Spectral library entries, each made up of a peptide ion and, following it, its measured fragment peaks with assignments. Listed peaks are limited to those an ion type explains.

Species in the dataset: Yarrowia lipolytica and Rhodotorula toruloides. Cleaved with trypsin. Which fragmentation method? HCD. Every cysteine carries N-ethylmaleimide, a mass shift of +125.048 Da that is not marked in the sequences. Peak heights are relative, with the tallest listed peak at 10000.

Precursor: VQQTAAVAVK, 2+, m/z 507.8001
1. (915.5200,446) "y9"
2. (898.4990,2367) "y9-NH3"
3. (787.4671,10000) "y8"
4. (770.4417,2583) "y8-NH3"
5. (769.4533,1178) "y8-H2O"
6. (751.4140,272) "b8-H2O"
7. (659.4081,4331) "y7"
8. (582.2858,470) "b6-NH3"
9. (558.3599,1797) "y6"
10. (498.7954,1356) "precursor-H2O^2"
11. (487.3237,1323) "y5"
12. (458.2672,505) "y9^2"
13. (449.2606,4280) "y9-H2O^2"
14. (416.2855,1066) "y4"
15. (385.2314,1011) "y8-H2O^2"
16. (372.1839,274) "internal QTAA"
17. (356.1925,579) "b3"
18. (343.1970,365) "internal TAAV"
19. (339.1626,217) "b3-NH3"
20. (330.2067,237) "y7^2"
21. (317.2175,2128) "y3"
22. (313.1859,257) "internal AAVA"
23. (257.1230,484) "internal QQ"
24. (246.1806,679) "y2"
25. (244.1284,285) "internal TAA"
26. (228.1329,5337) "b2"
27. (211.1065,2673) "b2-NH3"
28. (200.1384,383) "a2"
29. (147.1116,1166) "y1"
30. (130.0853,471) "y1-NH3"
31. (129.1015,419) "y1-H2O"
Conf.: near certain, 99%